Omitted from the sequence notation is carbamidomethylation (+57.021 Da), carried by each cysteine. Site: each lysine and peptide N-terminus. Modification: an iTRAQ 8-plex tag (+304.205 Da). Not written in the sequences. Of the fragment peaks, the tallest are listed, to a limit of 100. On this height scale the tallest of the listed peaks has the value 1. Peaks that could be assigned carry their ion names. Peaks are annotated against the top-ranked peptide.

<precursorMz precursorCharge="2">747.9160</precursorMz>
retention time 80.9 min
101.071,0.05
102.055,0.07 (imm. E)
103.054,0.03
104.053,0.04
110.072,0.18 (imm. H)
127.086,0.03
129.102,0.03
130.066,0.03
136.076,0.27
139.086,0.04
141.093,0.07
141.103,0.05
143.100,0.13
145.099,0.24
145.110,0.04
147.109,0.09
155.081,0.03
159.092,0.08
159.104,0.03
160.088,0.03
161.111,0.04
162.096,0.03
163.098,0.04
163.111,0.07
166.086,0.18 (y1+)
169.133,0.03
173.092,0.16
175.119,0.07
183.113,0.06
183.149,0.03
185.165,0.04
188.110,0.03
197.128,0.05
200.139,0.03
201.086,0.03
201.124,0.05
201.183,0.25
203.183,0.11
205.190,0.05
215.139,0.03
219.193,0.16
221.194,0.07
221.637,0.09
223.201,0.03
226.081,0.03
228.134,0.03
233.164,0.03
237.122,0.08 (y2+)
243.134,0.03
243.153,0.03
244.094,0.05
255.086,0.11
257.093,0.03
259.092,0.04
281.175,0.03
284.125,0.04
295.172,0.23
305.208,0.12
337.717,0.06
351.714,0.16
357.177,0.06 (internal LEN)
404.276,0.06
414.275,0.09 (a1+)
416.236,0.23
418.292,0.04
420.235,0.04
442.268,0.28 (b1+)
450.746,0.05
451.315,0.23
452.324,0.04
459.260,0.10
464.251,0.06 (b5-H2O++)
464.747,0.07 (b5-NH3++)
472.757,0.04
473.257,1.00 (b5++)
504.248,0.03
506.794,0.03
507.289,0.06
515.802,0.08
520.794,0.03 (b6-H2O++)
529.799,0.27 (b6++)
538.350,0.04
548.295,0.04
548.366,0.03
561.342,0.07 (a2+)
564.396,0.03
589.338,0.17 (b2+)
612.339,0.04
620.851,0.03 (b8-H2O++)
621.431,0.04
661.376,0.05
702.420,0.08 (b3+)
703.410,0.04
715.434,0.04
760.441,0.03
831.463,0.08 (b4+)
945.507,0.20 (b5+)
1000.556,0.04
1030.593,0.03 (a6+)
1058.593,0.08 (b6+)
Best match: HFLENLVTAF, probability 99%
Monoisotopic mass: 1493.8185 Da
Mass error: -0.7 ppm
Matched intensity: 37%
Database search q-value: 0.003
Source protein: Collagen alpha-1(XIV) chain (COL14A1, Q05707)
Residues: 179-188
Measured neutral mass: 1493.817 Da
Specificity: one end was not made by the enzyme
Residues whose order the peaks leave open: V7-T8

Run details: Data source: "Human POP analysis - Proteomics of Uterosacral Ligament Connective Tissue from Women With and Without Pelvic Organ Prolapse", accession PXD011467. Species of origin: Homo sapiens. Recorded for this sample: material: uterosacral ligament connective tissue. Enzyme: trypsin. Instrument: Q Exactive.